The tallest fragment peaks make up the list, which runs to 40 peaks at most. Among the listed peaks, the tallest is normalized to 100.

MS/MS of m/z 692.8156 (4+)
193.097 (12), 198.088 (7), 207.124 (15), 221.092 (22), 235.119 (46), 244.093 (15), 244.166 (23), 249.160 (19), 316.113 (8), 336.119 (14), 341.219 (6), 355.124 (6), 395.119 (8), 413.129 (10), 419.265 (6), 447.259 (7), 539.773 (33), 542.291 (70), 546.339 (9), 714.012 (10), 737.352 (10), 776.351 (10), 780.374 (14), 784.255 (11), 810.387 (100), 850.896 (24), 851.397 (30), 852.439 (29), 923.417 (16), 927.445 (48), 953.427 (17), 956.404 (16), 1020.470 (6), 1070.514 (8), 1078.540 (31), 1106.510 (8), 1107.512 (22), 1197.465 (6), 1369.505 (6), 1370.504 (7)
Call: QDGEEADGIPHPYGSHPENLANHQR, 0.90
Mods: none
Molecular formula: C116H170N38O42
Error: -0.1 ppm
Explained intensity: 41%
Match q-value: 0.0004
Protein's organism: Mus musculus
Order taken from the database: Q1-D2, G3-E4, A6-I9, P10-H11, P12-H16, P17-E18, N19-R25
Fragment assignments:
m/z 852.439: y7
m/z 1078.540: y9
m/z 539.773: y9++
m/z 810.387: y14++
m/z 927.445: y16++
m/z 737.352: y20+++
m/z 780.374: y21+++
m/z 244.093: b2
m/z 413.129: b4-NH3
m/z 923.417: precursor+++
m/z 316.113: internal-GEE

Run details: Sample organism: Mus musculus. Experimental condition: material: nuclear extract; extract: GFP-trap immunoprecipitate. Proteins were proteolysed with trypsin. Peptides were fragmented with HCD and the spectra were recorded on Q Exactive HF-X.